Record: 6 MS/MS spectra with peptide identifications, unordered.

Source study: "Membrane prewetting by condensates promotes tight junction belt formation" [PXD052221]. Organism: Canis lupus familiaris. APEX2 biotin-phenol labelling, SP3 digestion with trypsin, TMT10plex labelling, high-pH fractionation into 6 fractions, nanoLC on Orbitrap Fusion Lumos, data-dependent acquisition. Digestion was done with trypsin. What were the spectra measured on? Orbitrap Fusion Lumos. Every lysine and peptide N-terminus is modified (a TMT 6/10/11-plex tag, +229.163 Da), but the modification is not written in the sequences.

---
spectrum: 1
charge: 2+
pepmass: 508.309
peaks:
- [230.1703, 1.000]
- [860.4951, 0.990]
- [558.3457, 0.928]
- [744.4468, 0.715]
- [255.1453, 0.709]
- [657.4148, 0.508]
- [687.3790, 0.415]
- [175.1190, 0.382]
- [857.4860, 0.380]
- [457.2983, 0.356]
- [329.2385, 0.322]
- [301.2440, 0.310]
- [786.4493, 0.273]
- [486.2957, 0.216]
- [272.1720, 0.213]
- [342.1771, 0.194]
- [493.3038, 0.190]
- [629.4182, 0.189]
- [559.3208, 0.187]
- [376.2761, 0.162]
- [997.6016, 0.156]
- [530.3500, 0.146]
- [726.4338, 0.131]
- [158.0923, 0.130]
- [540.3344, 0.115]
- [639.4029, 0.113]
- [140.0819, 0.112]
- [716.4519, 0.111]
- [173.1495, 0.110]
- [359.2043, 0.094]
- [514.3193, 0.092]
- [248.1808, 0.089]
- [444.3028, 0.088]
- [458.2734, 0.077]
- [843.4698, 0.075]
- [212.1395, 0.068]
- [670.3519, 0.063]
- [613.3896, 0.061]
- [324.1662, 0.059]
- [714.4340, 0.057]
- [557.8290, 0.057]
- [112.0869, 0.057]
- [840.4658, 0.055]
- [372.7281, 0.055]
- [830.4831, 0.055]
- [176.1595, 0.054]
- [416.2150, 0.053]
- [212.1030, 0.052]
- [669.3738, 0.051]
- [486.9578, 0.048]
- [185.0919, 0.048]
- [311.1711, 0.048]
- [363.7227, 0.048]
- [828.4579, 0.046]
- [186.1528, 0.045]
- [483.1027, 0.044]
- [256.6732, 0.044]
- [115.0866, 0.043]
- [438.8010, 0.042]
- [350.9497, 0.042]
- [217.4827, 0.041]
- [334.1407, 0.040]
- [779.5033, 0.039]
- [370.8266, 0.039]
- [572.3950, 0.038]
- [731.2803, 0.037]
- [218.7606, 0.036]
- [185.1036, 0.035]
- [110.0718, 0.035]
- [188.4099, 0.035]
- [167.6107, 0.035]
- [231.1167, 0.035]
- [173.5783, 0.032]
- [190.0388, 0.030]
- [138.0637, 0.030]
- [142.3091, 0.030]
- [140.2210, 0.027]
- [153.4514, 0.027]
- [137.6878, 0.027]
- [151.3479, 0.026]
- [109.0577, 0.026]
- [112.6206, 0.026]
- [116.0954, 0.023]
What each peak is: y1+ = 175.1190; y2+ = 272.1720; y3+ = 359.2043; y4+ = 458.2734; y5+ = 559.3208; y6+ = 687.3790; b1+ = 329.2385; b2+ = 457.2983; b3+ = 558.3457; b4+ = 657.4148; b5+ = 744.4468; y1-NH3+ = 158.0923; y2-NH3+ = 255.1453; y3-NH3+ = 342.1771; y6-H2O+ = 669.3738; y6-NH3+ = 670.3519; b3-H2O+ = 540.3344; b4-H2O+ = 639.4029; b5-H2O+ = 726.4338; a1+ = 301.2440; a3+ = 530.3500; a4+ = 629.4182; a5+ = 716.4519; int(SP) = 185.0919; int(QTVS) = 416.2150; immonium R-NH3 = 112.0869; tag ion = 230.1703
Possible peptides: {"VQTVSPR": "confident"}

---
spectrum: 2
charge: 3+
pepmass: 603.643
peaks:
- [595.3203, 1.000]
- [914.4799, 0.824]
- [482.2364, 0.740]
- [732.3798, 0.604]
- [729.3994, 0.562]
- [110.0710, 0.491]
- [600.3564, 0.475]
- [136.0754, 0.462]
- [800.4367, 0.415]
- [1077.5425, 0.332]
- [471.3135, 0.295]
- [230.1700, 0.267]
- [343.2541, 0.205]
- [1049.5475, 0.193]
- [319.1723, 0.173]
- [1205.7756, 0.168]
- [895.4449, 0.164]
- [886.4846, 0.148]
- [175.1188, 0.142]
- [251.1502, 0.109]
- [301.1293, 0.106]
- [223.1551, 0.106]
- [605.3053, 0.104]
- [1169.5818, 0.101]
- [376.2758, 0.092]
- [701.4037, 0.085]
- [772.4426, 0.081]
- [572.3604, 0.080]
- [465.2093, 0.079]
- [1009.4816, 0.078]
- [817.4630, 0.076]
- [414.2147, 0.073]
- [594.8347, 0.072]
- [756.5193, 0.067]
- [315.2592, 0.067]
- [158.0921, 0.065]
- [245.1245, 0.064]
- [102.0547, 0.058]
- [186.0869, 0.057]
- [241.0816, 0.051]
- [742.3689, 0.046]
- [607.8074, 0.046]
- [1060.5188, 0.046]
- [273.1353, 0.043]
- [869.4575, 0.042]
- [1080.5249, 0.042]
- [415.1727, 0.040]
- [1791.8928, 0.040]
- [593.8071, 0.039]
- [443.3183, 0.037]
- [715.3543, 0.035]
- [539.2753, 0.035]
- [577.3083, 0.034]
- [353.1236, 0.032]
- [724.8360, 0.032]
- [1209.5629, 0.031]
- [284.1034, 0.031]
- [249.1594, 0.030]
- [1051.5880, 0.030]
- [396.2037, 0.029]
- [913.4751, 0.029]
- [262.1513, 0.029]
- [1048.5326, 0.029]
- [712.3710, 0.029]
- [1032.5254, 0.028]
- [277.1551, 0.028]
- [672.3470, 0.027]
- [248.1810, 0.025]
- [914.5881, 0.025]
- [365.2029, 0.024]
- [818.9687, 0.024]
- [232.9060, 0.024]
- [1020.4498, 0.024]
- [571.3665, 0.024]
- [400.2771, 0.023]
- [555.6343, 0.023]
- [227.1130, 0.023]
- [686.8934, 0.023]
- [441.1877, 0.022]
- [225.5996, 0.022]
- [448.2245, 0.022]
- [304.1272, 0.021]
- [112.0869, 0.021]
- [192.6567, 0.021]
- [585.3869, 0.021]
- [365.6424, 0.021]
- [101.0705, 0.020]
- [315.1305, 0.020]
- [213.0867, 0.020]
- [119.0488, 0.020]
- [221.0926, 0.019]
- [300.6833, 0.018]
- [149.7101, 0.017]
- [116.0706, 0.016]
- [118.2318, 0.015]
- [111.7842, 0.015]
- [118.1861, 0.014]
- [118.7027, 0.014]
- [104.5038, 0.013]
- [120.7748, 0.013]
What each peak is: y1+ = 175.1188; y2+ = 262.1513; y3+ = 319.1723; y4+ = 482.2364; y5+ = 595.3203; y6+ = 732.3798; y7+ = 895.4449; y7++ = 448.2245; y8+ = 1009.4816; y9+ = 1080.5249; y10+ = 1209.5629; b1+ = 343.2541; b2+ = 471.3135; b3+ = 600.3564; b4+ = 729.3994; b5+ = 800.4367; b6+ = 914.4799; b7+ = 1077.5425; b8++ = 607.8074; y1-NH3+ = 158.0921; y2-NH3+ = 245.1245; y4-NH3+ = 465.2093; y5-H2O+ = 577.3083; y6-NH3+ = 715.3543; y12-H2O++ = 724.8360; b4-NH3+ = 712.3710; b7-NH3+ = 1060.5188; a1+ = 315.2592; a2+ = 443.3183; a3+ = 572.3604; a4+ = 701.4037; a5+ = 772.4426; a6+ = 886.4846; a7+ = 1049.5475; int(AN) = 186.0869; int(YG) = 221.0926; int(HL-CO) = 223.1551; int(LY-CO) = 249.1594; int(HL) = 251.1502; int(YH-CO) = 273.1353; int(LY) = 277.1551; int(YH) = 301.1293; int(EAN) = 315.1305; int(YHL) = 414.2147; int(NYH) = 415.1727; immonium Q = 101.0705; immonium E = 102.0547; immonium H = 110.0710; immonium R-NH3 = 112.0869; immonium Y = 136.0754; tag ion = 230.1700
Possible peptides: {"LQEEANYHLYGSR": "confident"}

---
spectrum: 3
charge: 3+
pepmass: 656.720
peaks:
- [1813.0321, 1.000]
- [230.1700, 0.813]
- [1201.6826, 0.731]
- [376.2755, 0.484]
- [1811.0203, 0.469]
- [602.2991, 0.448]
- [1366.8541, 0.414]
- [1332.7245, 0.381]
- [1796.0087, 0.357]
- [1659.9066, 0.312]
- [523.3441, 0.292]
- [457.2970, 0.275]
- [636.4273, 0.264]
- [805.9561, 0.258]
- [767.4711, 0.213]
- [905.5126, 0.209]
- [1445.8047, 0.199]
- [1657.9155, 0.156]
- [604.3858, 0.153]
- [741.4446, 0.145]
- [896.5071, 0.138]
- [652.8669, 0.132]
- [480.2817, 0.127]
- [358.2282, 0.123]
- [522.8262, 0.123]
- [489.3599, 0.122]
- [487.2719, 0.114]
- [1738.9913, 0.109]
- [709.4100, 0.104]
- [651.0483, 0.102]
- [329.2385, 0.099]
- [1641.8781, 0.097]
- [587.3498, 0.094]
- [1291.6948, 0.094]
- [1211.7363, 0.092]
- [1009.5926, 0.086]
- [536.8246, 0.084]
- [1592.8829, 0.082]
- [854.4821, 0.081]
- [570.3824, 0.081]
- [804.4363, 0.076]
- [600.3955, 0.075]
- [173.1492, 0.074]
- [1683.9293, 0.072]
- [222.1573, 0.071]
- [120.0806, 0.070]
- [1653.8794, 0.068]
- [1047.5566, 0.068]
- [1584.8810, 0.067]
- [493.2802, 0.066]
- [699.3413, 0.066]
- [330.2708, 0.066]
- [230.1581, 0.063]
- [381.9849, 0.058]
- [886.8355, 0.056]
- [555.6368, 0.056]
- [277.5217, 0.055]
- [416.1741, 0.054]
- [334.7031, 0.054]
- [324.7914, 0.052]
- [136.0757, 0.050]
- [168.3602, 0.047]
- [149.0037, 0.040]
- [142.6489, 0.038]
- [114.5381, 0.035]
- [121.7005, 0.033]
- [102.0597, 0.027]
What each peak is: y1+ = 376.2755; y2+ = 523.3441; y3+ = 636.4273; y4+ = 767.4711; y5+ = 896.5071; y6+ = 1009.5926; y7+ = 1366.8541; y8++ = 741.4446; b1+ = 358.2282; b2+ = 487.2719; b3+ = 602.2991; b4++ = 480.2817; b5++ = 536.8246; b6+ = 1201.6826; b7+ = 1332.7245; b8+ = 1445.8047; b9+ = 1592.8829; precursor-NH3+++ = 651.0483; int(KLE) = 600.3955; immonium F = 120.0806; tag ion = 230.1700
Possible peptides: {"QEDKLEMLFK": "confident"}

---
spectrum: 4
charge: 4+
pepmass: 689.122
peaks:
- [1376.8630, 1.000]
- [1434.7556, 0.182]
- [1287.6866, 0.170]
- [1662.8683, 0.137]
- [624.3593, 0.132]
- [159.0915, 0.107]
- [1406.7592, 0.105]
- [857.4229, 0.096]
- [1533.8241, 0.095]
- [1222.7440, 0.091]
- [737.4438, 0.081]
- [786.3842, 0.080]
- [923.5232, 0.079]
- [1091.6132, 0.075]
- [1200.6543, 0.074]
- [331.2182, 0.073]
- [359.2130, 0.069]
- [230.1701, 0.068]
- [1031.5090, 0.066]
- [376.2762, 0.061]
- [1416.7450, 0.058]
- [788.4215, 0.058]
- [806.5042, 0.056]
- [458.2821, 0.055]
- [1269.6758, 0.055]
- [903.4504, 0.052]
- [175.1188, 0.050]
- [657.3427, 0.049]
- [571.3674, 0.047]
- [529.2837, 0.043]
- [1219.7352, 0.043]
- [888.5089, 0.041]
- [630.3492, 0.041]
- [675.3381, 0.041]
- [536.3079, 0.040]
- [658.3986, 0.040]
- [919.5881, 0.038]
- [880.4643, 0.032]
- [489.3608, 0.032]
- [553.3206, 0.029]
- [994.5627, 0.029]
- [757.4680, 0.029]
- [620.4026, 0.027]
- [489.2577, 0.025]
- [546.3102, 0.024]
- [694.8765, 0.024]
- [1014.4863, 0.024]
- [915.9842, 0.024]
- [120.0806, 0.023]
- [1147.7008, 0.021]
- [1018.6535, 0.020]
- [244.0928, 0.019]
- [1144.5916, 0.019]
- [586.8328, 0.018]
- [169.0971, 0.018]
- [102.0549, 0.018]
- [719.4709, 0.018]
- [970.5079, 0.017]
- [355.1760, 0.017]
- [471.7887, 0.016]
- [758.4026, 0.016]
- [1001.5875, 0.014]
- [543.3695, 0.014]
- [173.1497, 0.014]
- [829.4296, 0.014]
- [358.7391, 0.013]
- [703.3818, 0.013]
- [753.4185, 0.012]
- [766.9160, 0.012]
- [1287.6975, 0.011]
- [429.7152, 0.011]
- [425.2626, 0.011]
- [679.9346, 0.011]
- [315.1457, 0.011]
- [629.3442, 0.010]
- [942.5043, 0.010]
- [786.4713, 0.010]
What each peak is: y1+ = 175.1188; y3+ = 425.2626; y4+ = 553.3206; y5+ = 624.3593; y6+ = 737.4438; y7+ = 923.5232; y8+ = 994.5627; y9+ = 1091.6132; y9++ = 546.3102; b1+ = 359.2130; b2++ = 358.7391; b4++ = 471.7887; b5++ = 536.3079; b6+ = 1200.6543; b7+ = 1287.6866; b8+ = 1434.7556; b9+ = 1533.8241; b10+ = 1662.8683; b11++ = 880.4643; b12++ = 915.9842; b7-H2O+ = 1269.6758; b8-H2O+ = 1416.7450; a1+ = 331.2182; a8+ = 1406.7592; int(PAW) = 355.1760; immonium E = 102.0549; immonium F = 120.0806; immonium W = 159.0915; tag ion = 230.1701
Possible peptides: {"EKPEEESFVEPAWLAQLHR": "confident"}

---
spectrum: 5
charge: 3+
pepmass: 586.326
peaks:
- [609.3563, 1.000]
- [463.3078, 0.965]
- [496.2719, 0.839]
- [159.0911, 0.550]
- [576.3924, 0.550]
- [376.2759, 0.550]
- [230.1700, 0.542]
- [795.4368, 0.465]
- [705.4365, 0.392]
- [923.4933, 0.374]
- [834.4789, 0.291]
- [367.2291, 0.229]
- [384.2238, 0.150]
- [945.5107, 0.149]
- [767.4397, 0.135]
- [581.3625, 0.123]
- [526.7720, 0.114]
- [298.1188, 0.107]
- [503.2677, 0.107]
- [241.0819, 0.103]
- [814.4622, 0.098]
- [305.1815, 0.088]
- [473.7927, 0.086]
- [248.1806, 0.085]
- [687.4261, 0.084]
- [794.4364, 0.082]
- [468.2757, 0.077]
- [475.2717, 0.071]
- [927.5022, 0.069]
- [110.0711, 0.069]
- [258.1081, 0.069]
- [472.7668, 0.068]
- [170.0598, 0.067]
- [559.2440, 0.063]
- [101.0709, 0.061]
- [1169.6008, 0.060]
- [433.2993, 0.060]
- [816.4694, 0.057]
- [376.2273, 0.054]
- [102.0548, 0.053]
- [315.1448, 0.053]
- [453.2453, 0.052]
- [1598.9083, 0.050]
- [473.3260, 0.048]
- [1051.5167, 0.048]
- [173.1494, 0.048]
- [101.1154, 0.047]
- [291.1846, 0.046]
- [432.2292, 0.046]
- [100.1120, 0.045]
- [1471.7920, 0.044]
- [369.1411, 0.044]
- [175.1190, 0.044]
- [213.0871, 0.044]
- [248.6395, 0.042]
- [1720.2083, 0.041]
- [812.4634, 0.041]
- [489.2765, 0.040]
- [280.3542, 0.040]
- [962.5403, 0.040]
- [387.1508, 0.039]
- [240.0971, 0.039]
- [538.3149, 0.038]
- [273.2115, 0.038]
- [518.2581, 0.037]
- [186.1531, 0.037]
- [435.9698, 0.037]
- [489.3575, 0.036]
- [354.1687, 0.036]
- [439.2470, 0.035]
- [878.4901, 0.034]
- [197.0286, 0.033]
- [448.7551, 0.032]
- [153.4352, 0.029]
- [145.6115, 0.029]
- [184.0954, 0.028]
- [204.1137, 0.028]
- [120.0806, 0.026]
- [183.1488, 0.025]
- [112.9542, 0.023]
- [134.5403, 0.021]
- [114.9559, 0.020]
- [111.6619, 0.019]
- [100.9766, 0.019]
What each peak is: y1+ = 376.2759; y2+ = 463.3078; y3+ = 576.3924; y4+ = 705.4365; y5+ = 834.4789; y6+ = 962.5403; b1+ = 367.2291; b2+ = 496.2719; b2++ = 248.6395; b3+ = 609.3563; b3++ = 305.1815; b4+ = 795.4368; b5+ = 923.4933; b6++ = 526.7720; y4-H2O+ = 687.4261; y5-H2O+ = 816.4694; y6-NH3+ = 945.5107; y6-H2O++ = 472.7668; b5-H2O++ = 453.2453; b6-NH3++ = 518.2581; a2+ = 468.2757; a3+ = 581.3625; a4+ = 767.4397; int(QE-H2O) = 240.0971; int(QE) = 258.1081; int(WQ) = 315.1448; int(QEE-H2O) = 369.1411; int(QEE) = 387.1508; immonium Q = 101.0709; immonium E = 102.0548; immonium H = 110.0711; immonium W = 159.0911; tag ion = 230.1700
Possible peptides: {"HELWQEELSK": "confident"}

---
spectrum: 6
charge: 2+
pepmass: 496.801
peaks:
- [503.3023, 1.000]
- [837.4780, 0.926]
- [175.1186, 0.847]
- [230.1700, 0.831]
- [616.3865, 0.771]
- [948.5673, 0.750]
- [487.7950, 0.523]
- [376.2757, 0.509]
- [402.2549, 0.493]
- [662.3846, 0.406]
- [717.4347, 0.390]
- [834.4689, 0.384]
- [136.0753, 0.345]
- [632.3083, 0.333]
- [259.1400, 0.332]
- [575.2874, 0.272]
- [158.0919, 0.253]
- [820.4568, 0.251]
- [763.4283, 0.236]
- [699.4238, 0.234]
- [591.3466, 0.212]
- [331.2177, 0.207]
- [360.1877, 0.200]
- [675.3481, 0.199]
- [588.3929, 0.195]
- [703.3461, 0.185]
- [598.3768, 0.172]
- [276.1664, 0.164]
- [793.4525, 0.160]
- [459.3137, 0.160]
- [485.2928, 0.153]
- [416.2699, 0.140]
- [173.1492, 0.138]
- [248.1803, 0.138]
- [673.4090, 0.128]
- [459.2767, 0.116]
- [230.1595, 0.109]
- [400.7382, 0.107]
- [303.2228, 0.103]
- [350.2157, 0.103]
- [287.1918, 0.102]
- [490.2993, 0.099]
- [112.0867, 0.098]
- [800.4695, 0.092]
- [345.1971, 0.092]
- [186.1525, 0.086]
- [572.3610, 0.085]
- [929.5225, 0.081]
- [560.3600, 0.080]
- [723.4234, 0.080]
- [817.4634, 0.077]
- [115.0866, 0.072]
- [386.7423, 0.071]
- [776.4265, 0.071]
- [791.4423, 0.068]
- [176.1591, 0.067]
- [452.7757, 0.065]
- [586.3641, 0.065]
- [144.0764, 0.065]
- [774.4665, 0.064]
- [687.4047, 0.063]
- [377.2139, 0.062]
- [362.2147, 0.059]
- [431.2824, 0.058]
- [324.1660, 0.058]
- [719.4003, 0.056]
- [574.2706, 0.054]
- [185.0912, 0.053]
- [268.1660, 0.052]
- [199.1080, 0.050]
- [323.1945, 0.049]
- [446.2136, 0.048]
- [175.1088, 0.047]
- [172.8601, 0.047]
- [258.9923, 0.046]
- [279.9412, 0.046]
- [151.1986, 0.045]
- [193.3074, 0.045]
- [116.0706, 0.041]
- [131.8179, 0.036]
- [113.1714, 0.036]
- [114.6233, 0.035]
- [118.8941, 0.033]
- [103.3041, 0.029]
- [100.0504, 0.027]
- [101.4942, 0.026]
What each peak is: y1+ = 175.1186; y2+ = 276.1664; y3+ = 377.2139; y4+ = 490.2993; y5+ = 591.3466; y6+ = 662.3846; b1+ = 331.2177; b2+ = 402.2549; b3+ = 503.3023; b4+ = 616.3865; b5+ = 717.4347; y1-NH3+ = 158.0919; y2-NH3+ = 259.1400; y3-NH3+ = 360.1877; b3-H2O+ = 485.2928; b4-H2O+ = 598.3768; b5-H2O+ = 699.4238; b6-H2O+ = 800.4695; a1+ = 303.2228; a4+ = 588.3929; precursor-H2O++ = 487.7950; immonium R-NH3 = 112.0867; tag ion = 230.1700
Possible peptides: {"TATITTR": "confident"}